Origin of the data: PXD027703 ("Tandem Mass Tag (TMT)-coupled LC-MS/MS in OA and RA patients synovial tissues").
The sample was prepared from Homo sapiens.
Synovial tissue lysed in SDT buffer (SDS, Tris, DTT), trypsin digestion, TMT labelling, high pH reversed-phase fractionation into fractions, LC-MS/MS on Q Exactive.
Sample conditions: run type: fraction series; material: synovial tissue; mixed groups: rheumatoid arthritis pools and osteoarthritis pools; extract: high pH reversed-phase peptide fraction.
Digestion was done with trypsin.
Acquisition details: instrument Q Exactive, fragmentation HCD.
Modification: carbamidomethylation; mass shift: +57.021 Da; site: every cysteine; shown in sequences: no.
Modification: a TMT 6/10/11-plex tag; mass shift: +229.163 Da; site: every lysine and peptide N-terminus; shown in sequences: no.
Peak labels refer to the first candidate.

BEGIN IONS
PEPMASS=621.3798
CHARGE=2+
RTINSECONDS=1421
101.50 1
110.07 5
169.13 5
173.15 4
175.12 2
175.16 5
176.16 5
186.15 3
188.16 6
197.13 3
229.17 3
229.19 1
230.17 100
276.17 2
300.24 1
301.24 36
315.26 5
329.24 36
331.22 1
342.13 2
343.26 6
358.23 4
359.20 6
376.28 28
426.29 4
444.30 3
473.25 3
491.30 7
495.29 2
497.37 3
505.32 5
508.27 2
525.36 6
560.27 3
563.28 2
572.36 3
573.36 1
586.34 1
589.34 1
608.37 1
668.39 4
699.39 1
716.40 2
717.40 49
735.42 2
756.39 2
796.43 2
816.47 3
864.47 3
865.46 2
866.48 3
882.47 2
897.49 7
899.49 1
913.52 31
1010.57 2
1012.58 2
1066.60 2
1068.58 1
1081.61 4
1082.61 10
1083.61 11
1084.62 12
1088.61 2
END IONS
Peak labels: internal PV-CO at 169.13, internal PV at 197.13, whole tag at 230.17, a1 at 301.24, b1 at 329.24, internal PED at 342.13, y4 2+ at 359.20, y1 at 376.28, b2 at 426.29, y2 at 491.30, a3 at 497.37, b3 at 525.36, y4-H2O at 699.39, y4 at 717.40, y5 at 816.47, b6 at 866.48, y6 at 913.52
Top hit: VPVPEDK
Certainty: 95%
Mods: only the fixed ones
Chemical formula: C51[13C]8H98N10[15N]2O16
Monoisotopic mass: 1240.7433 Da
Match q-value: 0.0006
Neutral mass: 1240.745 Da